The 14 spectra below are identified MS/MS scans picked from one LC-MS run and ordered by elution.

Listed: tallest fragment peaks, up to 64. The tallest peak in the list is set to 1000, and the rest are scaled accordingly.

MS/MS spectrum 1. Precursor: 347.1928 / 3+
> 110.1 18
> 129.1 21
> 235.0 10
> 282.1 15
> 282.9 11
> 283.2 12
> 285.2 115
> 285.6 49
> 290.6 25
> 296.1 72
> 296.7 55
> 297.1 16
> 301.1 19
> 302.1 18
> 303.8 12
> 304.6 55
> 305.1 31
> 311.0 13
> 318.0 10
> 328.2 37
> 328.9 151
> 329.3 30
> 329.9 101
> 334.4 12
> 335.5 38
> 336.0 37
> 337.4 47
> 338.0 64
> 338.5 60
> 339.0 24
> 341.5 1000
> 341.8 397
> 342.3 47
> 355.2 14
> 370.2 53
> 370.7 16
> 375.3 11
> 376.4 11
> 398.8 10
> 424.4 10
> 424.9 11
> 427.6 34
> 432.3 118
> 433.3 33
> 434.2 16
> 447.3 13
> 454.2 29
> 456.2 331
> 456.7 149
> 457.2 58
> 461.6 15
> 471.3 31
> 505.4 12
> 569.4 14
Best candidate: KGDAVHGSIR (0.99)
PTMs: none; Chemical formula: C43H74N16O14
Identified fragments: y(5)^2 at 285.2, p-18^3 at 341.5, y(7)^2 at 370.2, y(4) at 432.3, y(9)^2 at 456.2, b(5) at 471.3

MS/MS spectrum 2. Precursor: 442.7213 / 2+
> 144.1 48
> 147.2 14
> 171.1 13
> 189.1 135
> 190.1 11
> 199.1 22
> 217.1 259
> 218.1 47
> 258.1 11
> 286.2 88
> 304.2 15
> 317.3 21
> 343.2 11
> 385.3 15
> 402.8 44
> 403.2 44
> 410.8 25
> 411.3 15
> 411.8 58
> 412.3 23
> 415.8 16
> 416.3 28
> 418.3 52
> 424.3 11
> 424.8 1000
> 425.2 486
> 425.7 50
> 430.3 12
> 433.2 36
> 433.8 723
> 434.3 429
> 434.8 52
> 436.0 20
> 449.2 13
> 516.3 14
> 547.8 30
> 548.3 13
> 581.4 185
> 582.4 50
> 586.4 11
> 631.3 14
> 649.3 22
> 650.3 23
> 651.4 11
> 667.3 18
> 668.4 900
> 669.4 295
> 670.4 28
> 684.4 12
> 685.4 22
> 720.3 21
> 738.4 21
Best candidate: DTSYTVAK (0.99)
PTMs: none; Chemical formula: C38H61N9O15
Identified fragments: a(2) at 189.1, b(2)-18 at 199.1, b(2) at 217.1, b(3)-18 at 286.2, y(3) at 317.3, y(4) at 418.3, p-18^2 at 433.8, y(5) at 581.4, y(5) M+1 at 582.4, b(6)-18 at 649.3, y(6) at 668.4, y(6) M+1 at 669.4, b(7)-18 at 720.3, b(7) at 738.4

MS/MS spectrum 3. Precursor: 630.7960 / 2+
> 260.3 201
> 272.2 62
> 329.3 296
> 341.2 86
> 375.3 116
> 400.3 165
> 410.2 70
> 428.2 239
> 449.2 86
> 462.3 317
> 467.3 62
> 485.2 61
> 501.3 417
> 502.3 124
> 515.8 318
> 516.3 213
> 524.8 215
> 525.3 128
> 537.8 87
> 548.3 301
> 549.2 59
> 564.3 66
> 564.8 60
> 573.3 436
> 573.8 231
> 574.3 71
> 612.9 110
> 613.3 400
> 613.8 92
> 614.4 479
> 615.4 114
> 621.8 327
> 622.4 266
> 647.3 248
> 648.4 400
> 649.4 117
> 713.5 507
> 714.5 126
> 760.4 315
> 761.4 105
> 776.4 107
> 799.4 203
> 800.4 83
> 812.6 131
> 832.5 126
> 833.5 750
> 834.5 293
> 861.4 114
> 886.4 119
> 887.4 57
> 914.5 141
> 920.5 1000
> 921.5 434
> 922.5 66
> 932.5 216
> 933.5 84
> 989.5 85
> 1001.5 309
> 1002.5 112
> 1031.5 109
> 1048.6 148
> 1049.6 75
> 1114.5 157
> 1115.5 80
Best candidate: DPQSGQWSDLK (0.99)
PTMs: none; Chemical formula: C54H81N15O20
Identified fragments: y(2) at 260.3, b(3) at 341.2, y(3) at 375.3, a(4) at 400.3, b(4)-18 at 410.2, b(4) at 428.2, y(4) at 462.3, b(5)-18 at 467.3, b(5) at 485.2, y(9)^2 at 524.8, y(10)-18^2 at 564.3, y(10)^2 at 573.3, b(6) at 613.3, p-18^2 at 621.8, y(5) at 648.4, y(5) M+1 at 649.4, y(6) at 776.4, b(7) at 799.4, b(7) M+1 at 800.4, y(7) at 833.5, y(7) M+1 at 834.5, b(8) at 886.4, b(8) M+1 at 887.4, y(8) at 920.5, y(8) M+1 at 921.5, b(9) at 1001.5, b(9) M+1 at 1002.5, y(9)-17 at 1031.5, y(9) at 1048.6, y(9) M+1 at 1049.6, b(10) at 1114.5, b(10) M+1 at 1115.5

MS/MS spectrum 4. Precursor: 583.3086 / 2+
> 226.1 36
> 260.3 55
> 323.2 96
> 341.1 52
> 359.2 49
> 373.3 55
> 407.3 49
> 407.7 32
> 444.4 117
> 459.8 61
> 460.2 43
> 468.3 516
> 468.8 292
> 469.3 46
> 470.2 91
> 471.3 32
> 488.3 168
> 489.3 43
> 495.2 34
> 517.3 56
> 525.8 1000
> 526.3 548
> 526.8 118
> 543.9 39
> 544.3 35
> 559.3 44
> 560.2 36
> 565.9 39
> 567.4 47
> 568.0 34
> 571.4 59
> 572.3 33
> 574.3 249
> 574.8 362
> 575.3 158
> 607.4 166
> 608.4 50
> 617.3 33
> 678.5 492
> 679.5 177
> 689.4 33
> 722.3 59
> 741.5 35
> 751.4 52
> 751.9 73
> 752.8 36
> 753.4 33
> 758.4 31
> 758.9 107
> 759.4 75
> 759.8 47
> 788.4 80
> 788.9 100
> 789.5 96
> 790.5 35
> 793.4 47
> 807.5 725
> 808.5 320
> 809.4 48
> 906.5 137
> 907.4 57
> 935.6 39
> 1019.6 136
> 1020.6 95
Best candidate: DDKEAYALLK (0.99)
PTMs: none; Chemical formula: C52H84N12O18
Identified fragments: y(2) at 260.3, b(3)-18 at 341.1, b(3) at 359.2, y(3) at 373.3, y(4) at 444.4, a(4) at 460.2, y(8)^2 at 468.3, b(4)-18 at 470.2, b(4) at 488.3, b(4) M+1 at 489.3, y(9)^2 at 525.8, b(5) at 559.3, p-18^2 at 574.8, y(5) at 607.4, y(5) M+1 at 608.4, y(6) at 678.5, y(6) M+1 at 679.5, b(6) at 722.3, y(7)-18 at 789.5, b(7) at 793.4, y(7) at 807.5, y(7) M+1 at 808.5, b(8) at 906.5, b(8) M+1 at 907.4, y(8) at 935.6, b(9) at 1019.6, b(9) M+1 at 1020.6

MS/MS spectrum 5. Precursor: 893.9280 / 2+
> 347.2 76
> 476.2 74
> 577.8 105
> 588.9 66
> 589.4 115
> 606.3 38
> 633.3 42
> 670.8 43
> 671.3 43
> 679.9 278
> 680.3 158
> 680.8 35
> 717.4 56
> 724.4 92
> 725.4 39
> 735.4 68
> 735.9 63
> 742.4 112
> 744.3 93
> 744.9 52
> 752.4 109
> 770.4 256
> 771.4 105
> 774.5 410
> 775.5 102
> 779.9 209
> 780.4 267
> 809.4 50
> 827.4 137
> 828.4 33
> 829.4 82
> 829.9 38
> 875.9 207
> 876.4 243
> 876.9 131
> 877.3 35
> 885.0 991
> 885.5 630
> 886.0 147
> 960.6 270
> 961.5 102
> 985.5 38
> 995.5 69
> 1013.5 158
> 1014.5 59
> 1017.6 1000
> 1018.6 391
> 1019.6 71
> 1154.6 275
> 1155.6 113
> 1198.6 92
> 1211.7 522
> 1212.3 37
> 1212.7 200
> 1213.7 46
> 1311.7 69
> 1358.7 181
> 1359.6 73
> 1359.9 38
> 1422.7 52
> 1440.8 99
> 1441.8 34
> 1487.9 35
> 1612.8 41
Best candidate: EVAEFGHGWGQLEATR (0.99)
PTMs: none; Chemical formula: C79H115N23O25
Identified fragments: y(3) at 347.2, y(4) at 476.2, y(10)^2 at 577.8, y(5) at 589.4, y(11)^2 at 606.3, b(6) at 633.3, y(12)-18^2 at 670.8, y(12)^2 at 679.9, y(6) at 717.4, y(13)-18^2 at 735.4, a(7) at 742.4, y(13)^2 at 744.3, b(7)-18 at 752.4, b(7) at 770.4, b(7) M+1 at 771.4, y(7) at 774.5, y(7) M+1 at 775.5, y(14)^2 at 779.9, b(8)-18 at 809.4, b(8) at 827.4, b(8) M+1 at 828.4, y(15)^2 at 829.4, p-18^2 at 885.0, y(8) at 960.6, y(8) M+1 at 961.5, a(9) at 985.5, b(9)-18 at 995.5, b(9) at 1013.5, b(9) M+1 at 1014.5, y(9) at 1017.6, y(9) M+1 at 1018.6, y(10) at 1154.6, y(10) M+1 at 1155.6, b(11) at 1198.6, y(11) at 1211.7, b(12) at 1311.7, y(12) at 1358.7, y(12) M+1 at 1359.6, b(13)-18 at 1422.7, b(13) at 1440.8, b(13) M+1 at 1441.8, y(13) at 1487.9, b(15) at 1612.8

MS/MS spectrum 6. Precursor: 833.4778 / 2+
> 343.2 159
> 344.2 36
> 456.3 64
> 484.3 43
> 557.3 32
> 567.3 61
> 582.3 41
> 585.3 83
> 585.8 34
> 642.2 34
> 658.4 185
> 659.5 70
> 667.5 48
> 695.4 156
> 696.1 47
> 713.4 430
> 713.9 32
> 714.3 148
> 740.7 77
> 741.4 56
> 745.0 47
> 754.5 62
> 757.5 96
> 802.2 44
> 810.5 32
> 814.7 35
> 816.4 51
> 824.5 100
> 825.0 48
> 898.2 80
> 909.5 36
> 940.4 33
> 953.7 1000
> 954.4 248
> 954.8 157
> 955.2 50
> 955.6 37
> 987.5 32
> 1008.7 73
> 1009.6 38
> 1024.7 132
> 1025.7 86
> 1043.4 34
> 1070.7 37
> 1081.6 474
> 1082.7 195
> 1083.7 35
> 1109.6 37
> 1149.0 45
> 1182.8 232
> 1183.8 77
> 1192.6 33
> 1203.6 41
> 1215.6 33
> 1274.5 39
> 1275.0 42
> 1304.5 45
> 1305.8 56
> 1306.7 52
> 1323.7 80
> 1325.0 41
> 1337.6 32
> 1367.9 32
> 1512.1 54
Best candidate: ALADLTGAPVVTTLPAR (0.99)
PTMs: none; Chemical formula: C74H128N20O23
Identified fragments: y(3) at 343.2, b(5) at 484.3, b(6)-18 at 567.3, b(6) at 585.3, y(6) at 658.4, y(6) M+1 at 659.5, b(8)-18 at 695.4, b(8) at 713.4, y(15)^2 at 741.4, y(7) at 757.5, b(9) at 810.5, p-18^2 at 824.5, b(10) at 909.5, y(9) at 953.7, b(11) at 1008.7, b(11) M+1 at 1009.6, y(10) at 1024.7, y(10) M+1 at 1025.7, y(11) at 1081.6, y(11) M+1 at 1082.7, b(12) at 1109.6, y(12) at 1182.8, y(12) M+1 at 1183.8, b(13)-18 at 1192.6, b(14)-18 at 1305.8, b(14)-18 M+1 at 1306.7, b(14) at 1323.7

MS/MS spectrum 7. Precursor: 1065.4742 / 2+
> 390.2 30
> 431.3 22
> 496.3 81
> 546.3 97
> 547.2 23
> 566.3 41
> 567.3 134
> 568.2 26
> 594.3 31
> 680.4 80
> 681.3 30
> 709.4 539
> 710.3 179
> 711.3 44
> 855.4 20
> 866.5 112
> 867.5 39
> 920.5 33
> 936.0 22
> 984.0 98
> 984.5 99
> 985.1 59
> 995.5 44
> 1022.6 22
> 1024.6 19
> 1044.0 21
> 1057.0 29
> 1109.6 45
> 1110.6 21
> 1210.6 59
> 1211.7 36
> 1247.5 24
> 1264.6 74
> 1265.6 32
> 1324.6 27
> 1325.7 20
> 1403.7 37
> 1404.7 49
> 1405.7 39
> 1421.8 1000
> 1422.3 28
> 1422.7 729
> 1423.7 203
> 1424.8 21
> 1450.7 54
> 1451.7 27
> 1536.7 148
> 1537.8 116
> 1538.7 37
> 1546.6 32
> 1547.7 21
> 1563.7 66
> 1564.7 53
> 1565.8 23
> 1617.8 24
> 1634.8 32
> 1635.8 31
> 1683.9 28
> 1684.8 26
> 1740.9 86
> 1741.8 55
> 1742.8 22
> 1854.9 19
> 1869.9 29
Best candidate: YPEGFDPNTNEWIAGYEK (0.99)
PTMs: none; Chemical formula: C98H132N22O32
Identified fragments: b(3) at 390.2, y(4) at 496.3, y(9)-18^2 at 546.3, a(5) at 566.3, y(5) at 567.3, y(5) M+1 at 568.2, b(5) at 594.3, y(6) at 680.4, b(6) at 709.4, b(6) M+1 at 710.3, y(7) at 866.5, y(7) M+1 at 867.5, b(8) at 920.5, y(17)^2 at 984.0, y(8) at 995.5, y(9) at 1109.6, y(9) M+1 at 1110.6, y(10) at 1210.6, y(10) M+1 at 1211.7, b(11)-17 at 1247.5, b(11) at 1264.6, b(11) M+1 at 1265.6, y(11) at 1324.6, y(11) M+1 at 1325.7, y(12)-18 at 1403.7, y(12)-17 at 1404.7, y(12)-17 M+1 at 1405.7, y(12) at 1421.8, b(12) at 1450.7, b(12) M+1 at 1451.7, y(13) at 1536.7, y(13) M+1 at 1537.8, b(13)-17 at 1546.6, b(13)-17 M+1 at 1547.7, b(13) at 1563.7, b(13) M+1 at 1564.7, b(14)-17 at 1617.8, b(14) at 1634.8, b(14) M+1 at 1635.8, y(14) at 1683.9, y(14) M+1 at 1684.8, y(15) at 1740.9, y(15) M+1 at 1741.8, b(16) at 1854.9, y(16) at 1869.9

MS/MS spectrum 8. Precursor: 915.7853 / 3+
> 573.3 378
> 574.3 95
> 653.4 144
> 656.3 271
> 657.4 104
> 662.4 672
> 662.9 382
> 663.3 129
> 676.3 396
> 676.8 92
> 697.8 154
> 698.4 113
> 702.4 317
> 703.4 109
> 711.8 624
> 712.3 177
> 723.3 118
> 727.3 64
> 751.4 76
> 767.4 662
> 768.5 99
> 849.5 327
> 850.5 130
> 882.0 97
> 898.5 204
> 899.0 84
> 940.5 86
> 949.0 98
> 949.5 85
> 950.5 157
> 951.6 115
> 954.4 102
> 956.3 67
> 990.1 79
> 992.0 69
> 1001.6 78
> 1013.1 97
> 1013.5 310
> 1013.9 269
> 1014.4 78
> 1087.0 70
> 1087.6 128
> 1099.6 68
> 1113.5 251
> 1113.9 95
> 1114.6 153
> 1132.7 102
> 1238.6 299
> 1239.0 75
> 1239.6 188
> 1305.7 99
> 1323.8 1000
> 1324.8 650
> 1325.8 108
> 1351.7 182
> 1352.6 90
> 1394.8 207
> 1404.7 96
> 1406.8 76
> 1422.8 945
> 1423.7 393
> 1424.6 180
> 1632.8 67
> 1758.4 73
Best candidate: VPSPDEAAPSTADIAPLYTFEPSLEK (0.90)
PTMs: none; Chemical formula: C124H189N27O43
Identified fragments: y(5) at 573.3, y(5) M+1 at 574.3, y(11)^2 at 662.4, b(14)^2 at 676.3, y(12)^2 at 697.8, y(6) at 702.4, y(6) M+1 at 703.4, b(15)^2 at 711.8, b(16)-18^2 at 751.4, b(8) at 767.4, b(8) M+1 at 768.5, y(7) at 849.5, y(7) M+1 at 850.5, b(19)^2 at 949.0, y(8) at 950.5, y(18)^2 at 990.1, b(20)-18^2 at 1013.5, b(21)^2 at 1087.0, y(9) at 1113.5, b(13) at 1238.6, y(11)-18 at 1305.7, y(11) at 1323.8, y(11) M+1 at 1324.8, b(14) at 1351.7, b(14) M+1 at 1352.6, y(12) at 1394.8, b(15)-18 at 1404.7, b(15) at 1422.8, b(15) M+1 at 1423.7, b(17) at 1632.8

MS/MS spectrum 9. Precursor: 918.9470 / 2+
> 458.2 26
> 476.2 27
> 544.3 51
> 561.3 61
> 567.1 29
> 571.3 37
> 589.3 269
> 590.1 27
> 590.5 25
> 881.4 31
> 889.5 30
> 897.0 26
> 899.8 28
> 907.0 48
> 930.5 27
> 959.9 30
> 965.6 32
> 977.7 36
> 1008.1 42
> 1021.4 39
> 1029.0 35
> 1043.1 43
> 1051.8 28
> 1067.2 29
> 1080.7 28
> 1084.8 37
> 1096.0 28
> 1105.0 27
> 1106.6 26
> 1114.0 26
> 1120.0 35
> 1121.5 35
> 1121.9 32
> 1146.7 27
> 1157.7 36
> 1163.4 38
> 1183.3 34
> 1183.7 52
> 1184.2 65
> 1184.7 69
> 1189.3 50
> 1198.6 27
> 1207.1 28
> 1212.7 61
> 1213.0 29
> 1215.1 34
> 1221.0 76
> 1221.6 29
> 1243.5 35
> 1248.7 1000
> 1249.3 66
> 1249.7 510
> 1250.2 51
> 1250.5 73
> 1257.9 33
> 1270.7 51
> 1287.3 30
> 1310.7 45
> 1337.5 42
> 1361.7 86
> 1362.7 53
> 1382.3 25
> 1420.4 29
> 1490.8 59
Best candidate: AAGFEIPADATILAAEC[+45.9877]K (0.90)
Identified fragments: b(5)-18 at 458.2, b(5) at 476.2, a(6) at 561.3, b(6)-18 at 571.3, b(6) at 589.3, b(6) M+1 at 590.1, b(12) at 1157.7, y(12) at 1248.7, b(13) at 1270.7, y(13) at 1361.7, y(13) M+1 at 1362.7, y(14) at 1490.8

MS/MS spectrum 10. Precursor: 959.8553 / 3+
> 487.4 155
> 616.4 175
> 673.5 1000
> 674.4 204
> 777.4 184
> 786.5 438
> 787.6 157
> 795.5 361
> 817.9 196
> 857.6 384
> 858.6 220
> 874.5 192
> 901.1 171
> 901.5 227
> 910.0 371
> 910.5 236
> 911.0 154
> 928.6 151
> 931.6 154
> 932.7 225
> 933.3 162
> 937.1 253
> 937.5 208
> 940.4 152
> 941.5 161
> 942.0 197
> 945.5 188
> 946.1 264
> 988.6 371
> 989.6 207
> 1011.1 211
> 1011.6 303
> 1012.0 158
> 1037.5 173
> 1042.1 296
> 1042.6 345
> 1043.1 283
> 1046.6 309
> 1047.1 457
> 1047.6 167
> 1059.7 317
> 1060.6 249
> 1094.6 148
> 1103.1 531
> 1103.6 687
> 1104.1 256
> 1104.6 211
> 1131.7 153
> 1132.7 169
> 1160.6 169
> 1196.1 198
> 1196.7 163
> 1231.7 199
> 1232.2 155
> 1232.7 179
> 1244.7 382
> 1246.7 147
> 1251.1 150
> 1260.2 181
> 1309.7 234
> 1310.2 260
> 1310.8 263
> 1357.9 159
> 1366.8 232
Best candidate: ERPDALLPTLGGQTALNAAMALGEAGVLK (0.99)
PTMs: none; Chemical formula: C125H213N35O40S
Identified fragments: y(5) at 487.4, y(6) at 616.4, y(7) at 673.5, y(7) M+1 at 674.4, b(7)-18 at 777.4, y(8) at 786.5, y(8) M+1 at 787.6, b(7) at 795.5, y(9) at 857.6, y(9) M+1 at 858.6, b(17)^2 or b(8)-18 at 874.5, b(18)-18^2 at 901.1, b(18)^2 at 910.0, b(19)^2 at 945.5, y(10) at 988.6, y(10) M+1 at 989.6, b(20)^2 at 1011.1, y(22)^2 at 1042.1, b(21)^2 at 1046.6, y(11) at 1059.7, y(11) M+1 at 1060.6, b(22)^2 at 1103.1, b(23)^2 at 1131.7, b(24)^2 at 1196.1, b(25)^2 at 1231.7, y(13) at 1244.7, b(26)^2 at 1260.2, b(27)^2 at 1309.7

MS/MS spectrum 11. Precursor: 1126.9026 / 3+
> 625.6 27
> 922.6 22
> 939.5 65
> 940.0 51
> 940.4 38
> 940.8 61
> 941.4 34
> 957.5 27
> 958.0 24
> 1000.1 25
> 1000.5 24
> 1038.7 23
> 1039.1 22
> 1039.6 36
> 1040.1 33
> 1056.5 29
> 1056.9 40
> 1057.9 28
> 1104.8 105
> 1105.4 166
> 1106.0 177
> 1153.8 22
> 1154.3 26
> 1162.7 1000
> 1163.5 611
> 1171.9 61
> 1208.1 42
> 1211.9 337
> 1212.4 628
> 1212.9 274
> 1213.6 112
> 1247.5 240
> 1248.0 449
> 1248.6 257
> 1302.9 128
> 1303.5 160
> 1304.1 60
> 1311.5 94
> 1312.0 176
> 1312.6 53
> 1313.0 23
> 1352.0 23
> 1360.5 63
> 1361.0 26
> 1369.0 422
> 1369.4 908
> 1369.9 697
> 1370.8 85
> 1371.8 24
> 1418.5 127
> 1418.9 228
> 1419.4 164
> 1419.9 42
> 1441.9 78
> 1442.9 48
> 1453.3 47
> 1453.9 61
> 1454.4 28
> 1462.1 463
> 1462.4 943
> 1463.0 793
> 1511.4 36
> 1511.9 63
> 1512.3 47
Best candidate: ENNVSVDQAVDPINELTVAYHQLINETGPAK (0.90)
PTMs: none; Chemical formula: C146H232N40O52
Identified fragments: b(9)-18 at 939.5, b(9) at 957.5, b(10) at 1056.5, y(20)^2 at 1104.8, y(22)^2 at 1211.9, y(23)^2 at 1247.5, y(24)^2 at 1311.5, y(25)^2 at 1369.0, y(26)^2 at 1418.5, y(13) at 1441.9, y(13) M+1 at 1442.9, b(26)^2 at 1453.9, y(27)^2 at 1462.1, y(28)^2 at 1511.4

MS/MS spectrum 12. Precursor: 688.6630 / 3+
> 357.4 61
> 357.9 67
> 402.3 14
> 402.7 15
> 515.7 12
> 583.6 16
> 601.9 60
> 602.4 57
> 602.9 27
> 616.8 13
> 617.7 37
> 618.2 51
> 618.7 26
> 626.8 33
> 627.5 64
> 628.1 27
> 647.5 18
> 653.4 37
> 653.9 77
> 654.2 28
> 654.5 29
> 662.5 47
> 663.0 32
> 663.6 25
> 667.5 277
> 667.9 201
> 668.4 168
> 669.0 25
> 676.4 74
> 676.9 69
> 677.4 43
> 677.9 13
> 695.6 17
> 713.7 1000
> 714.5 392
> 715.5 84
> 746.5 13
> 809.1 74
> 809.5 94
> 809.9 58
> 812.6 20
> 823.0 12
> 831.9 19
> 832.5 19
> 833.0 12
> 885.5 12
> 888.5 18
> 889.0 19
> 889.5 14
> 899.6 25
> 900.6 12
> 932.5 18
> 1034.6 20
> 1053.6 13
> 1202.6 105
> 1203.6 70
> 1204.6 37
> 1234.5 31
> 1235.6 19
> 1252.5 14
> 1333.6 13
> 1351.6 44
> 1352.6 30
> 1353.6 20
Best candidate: DFHGISDIC[+45.9877]MSVPTLLNR (0.90)
Identified fragments: y(6)^2 at 357.4, b(11)-18^2 at 617.7, b(11)^2 at 626.8, b(12)-18^2 at 667.5, b(12)^2 at 676.4, y(6) at 713.7, y(6) M+1 at 714.5, y(8) at 899.6, y(8) M+1 at 900.6, b(9) at 1034.6, b(11)-18 at 1234.5, b(11)-18 M+1 at 1235.6, b(12) at 1351.6, b(12) M+1 at 1352.6

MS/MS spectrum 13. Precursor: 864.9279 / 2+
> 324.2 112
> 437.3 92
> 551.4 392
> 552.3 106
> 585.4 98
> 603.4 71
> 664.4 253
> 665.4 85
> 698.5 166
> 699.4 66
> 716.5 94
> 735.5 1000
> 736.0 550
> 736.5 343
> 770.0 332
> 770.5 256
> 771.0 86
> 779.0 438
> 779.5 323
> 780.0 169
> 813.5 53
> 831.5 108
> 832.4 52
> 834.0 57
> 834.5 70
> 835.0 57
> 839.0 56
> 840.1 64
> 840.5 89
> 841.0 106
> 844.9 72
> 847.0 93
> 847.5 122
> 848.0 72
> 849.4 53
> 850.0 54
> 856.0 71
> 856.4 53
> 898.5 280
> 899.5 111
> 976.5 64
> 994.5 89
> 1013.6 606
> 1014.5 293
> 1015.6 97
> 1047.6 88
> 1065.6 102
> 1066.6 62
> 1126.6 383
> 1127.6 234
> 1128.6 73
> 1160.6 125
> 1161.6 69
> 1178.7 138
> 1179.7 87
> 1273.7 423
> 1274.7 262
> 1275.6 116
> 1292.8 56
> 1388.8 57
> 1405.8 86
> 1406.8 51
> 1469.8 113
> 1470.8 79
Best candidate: ATSPVFLDYALNLC[+45.9877]R (0.90)
Identified fragments: y(2) at 324.2, y(3) at 437.3, y(4) at 551.4, y(4) M+1 at 552.3, b(6)-18 at 585.4, b(6) at 603.4, y(5) at 664.4, y(5) M+1 at 665.4, b(7)-18 at 698.5, b(7)-18 M+1 at 699.4, b(7) at 716.5, y(6) at 735.5, y(13)-18^2 at 770.0, y(13)^2 at 779.0, b(8)-18 at 813.5, b(8) at 831.5, b(8) M+1 at 832.4, p-18^2 at 856.0, y(7) at 898.5, y(7) M+1 at 899.5, b(9)-18 at 976.5, b(9) at 994.5, y(8) at 1013.6, y(8) M+1 at 1014.5, b(10)-18 at 1047.6, b(10) at 1065.6, b(10) M+1 at 1066.6, y(9) at 1126.6, y(9) M+1 at 1127.6, b(11)-18 at 1160.6, b(11)-18 M+1 at 1161.6, b(11) at 1178.7, b(11) M+1 at 1179.7, y(10) at 1273.7, y(10) M+1 at 1274.7, b(12) at 1292.8, b(13)-17 at 1388.8, b(13) at 1405.8, b(13) M+1 at 1406.8, y(12) at 1469.8, y(12) M+1 at 1470.8

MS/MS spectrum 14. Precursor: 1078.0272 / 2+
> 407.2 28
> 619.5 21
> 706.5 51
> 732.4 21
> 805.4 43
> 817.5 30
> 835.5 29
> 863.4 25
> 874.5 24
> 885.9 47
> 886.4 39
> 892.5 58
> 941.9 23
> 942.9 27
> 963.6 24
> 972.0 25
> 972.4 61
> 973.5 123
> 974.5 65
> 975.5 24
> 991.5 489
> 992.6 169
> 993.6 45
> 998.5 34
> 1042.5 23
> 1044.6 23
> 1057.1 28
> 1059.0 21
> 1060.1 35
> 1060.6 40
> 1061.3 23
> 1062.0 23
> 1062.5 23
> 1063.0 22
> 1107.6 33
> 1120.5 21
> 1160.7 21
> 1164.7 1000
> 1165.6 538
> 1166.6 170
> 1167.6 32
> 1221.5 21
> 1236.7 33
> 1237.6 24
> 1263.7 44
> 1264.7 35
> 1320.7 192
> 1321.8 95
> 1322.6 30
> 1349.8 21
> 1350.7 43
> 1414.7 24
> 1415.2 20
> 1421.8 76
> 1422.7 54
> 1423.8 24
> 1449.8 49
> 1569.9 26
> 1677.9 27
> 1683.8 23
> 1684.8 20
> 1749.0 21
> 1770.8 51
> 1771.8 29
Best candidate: VIMQDFTGVPC[+45.9877]IVDLATMR (0.90)
Identified fragments: y(3) at 407.2, y(7) at 805.4, b(7)-18 at 817.5, b(7) at 835.5, b(8)-18 at 874.5, b(8) at 892.5, y(17)^2 at 972.0, b(9)-18 at 973.5, b(9) at 991.5, b(9) M+1 at 992.6, a(10) at 1060.6, y(10) at 1164.7, y(10) M+1 at 1165.6, b(11) at 1237.6, y(11) at 1263.7, y(11) M+1 at 1264.7, y(12) at 1320.7, y(12) M+1 at 1321.8, b(12) at 1350.7, b(13) at 1449.8, b(15) at 1677.9, y(15) at 1683.8, y(15) M+1 at 1684.8, b(16) at 1749.0

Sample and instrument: Species listed for the study: Bifidobacterium longum subsp. infantis and Bifidobacterium longum subsp. infantis ATCC 15697 = JCM 1222 = DSM 20088. The sample: strain: ATCC 15697 (UMA 272); material: cells; medium: modified MRS with L-cysteine 0.03% only; time: mid-exponential phase. Digestion was done with trypsin. Which instrument? Orbitrap Fusion. Fragment m/z values are accurate only to about 0.5.